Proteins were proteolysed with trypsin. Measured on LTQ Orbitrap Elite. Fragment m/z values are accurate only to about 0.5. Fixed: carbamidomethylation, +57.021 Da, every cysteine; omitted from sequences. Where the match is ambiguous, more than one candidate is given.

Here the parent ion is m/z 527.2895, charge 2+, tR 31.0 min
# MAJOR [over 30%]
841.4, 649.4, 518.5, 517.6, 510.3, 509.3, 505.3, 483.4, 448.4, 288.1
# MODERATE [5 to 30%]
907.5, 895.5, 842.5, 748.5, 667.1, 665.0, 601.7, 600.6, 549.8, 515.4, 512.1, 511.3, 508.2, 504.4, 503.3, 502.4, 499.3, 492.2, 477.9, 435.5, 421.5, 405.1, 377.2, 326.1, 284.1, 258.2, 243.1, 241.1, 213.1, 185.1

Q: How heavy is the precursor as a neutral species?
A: The calculation (m/z − 1.00728) × 2 returns 1052.564 Da.

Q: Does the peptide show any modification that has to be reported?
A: The answer is no.

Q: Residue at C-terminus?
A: Lysine, i.e. K.

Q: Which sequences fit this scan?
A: ASFVQFVQK (0.99)

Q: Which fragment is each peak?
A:
y2-NH3	258.2
b3-H2O	288.1
b4	405.1
y7++	448.4
y4-NH3	504.4
b5-H2O	515.4
prec-H2O++	518.5
y5	649.4
y6	748.5
y7	895.5
b8	907.5

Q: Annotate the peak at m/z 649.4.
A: The peak at m/z 649.4 comes from y5, that is, the last 5 residues (QFVQK), charge 1+.

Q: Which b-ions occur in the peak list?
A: b4 and b8.